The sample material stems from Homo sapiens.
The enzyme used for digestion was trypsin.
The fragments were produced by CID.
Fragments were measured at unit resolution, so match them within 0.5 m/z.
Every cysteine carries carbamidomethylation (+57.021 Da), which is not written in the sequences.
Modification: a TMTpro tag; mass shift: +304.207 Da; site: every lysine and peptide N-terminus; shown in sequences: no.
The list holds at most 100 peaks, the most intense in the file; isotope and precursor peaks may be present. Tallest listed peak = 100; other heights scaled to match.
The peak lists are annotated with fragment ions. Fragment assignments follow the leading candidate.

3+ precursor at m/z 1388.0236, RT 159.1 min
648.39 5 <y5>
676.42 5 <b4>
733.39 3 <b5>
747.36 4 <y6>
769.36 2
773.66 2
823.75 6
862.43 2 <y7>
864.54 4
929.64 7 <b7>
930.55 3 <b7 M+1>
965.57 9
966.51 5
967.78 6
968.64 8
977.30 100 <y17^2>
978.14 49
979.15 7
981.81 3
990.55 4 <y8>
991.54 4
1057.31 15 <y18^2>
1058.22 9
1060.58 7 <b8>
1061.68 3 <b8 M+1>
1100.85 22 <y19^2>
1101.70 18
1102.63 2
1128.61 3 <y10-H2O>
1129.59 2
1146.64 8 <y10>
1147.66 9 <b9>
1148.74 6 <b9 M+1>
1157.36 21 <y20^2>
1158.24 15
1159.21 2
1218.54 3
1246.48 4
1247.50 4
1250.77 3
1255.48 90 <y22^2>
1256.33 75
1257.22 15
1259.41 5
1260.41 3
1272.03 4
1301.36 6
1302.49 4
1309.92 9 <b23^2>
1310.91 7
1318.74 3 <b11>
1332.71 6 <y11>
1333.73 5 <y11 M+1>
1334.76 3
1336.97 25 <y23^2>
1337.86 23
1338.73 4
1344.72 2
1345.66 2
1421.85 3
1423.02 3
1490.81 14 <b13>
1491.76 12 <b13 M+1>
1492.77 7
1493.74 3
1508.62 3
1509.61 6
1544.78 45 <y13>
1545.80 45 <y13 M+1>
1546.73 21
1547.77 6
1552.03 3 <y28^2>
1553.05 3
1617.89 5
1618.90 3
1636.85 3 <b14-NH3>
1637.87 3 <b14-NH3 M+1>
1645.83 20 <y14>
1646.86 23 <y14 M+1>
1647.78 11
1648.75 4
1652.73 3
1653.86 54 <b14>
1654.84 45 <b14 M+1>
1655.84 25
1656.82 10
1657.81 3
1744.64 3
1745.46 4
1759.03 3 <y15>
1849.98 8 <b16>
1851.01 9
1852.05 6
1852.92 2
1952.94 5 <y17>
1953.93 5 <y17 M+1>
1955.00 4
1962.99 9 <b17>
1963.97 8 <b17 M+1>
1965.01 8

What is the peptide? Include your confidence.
{"SNGLGPVMSGNTAYPVISCPPLTPDWGVQDVWSSLR": "almost certain, 99%"}

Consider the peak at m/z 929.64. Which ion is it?
m/z: 929.64 | Ion: b7 | Description: the first 7 residues (SNGLGPV), charge 1+

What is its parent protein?
Bifunctional phosphoribosylaminoimidazole carboxylase/phosphoribosylaminoimidazole succinocarboxamide synthetase (PAICS, P22234), residues 332 to 367.

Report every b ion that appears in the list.
b4, b5, b7, b8, b9, b11, b13, b14, b16, b17 and b23.